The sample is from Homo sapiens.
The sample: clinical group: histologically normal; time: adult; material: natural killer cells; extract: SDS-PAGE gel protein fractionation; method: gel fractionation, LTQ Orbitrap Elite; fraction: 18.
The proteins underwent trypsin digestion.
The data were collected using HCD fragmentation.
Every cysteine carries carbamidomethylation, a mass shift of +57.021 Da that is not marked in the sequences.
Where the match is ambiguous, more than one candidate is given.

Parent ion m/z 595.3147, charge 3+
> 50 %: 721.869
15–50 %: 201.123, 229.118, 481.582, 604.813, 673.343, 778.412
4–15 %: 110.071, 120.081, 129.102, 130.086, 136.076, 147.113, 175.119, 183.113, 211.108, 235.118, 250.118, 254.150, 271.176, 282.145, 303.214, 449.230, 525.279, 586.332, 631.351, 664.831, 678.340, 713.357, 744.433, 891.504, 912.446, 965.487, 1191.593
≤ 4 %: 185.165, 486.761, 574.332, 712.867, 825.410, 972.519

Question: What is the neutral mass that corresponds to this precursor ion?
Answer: 1782.922 Da = 3 × (m/z − 1.00728).

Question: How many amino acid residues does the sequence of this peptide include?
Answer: Its length is 15 residues.

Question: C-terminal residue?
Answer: R (arginine).

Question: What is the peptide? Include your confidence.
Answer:
1) EVIPHSRPYMASLQR	firm

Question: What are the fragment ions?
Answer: 110.071 imm(H), 136.076 imm(Y), 175.119 y1+, 201.123 a2+, 211.108 b2-H2O+, 229.118 b2+, 235.118 PH internal, 481.582 y12+++, 574.332 y5+, 604.813 y10++, 664.831 y11-NH3++, 673.343 y11++, 712.867 y12-H2O++, 713.357 y12-NH3++, 721.869 y12++, 778.412 y13++, 965.487 y8+, 1191.593 y10-NH3+